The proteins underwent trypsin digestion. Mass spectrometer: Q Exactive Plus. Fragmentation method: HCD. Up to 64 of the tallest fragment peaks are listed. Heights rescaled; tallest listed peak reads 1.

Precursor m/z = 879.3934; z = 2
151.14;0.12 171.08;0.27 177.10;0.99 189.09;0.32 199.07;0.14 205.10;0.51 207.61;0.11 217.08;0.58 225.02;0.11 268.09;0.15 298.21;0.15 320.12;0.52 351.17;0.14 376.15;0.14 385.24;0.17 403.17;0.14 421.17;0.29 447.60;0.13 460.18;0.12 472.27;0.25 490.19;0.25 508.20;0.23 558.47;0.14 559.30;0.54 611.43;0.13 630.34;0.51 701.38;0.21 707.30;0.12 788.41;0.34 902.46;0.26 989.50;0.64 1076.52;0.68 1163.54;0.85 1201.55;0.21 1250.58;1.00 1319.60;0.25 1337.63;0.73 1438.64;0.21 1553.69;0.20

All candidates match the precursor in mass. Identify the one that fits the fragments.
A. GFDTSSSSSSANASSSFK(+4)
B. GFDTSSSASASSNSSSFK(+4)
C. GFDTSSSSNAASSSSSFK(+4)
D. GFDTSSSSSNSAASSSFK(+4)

D, i.e. GFDTSSSSSNSAASSSFK(+4). b and y ions matched in the spectrum: 18 for A, 15 for B, 16 for C and 20 for D.

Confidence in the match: 99%
Explained peaks:
151.14  y1
171.08  int TS-H2O
177.10  a2
189.09  int TS
199.07  int DT-H2O
205.10  b2
217.08  int DT
298.21  y2
320.12  b3
376.15  int SSSN
385.24  y3
403.17  b4-H2O
421.17  b4
472.27  y4
490.19  b5-H2O
508.20  b5
559.30  y5
630.34  y6
701.38  y7
788.41  y8
902.46  y9
989.50  y10
1076.52  y11
1163.54  y12
1250.58  y13
1319.60  y14-H2O
1337.63  y14
1438.64  y15
1553.69  y16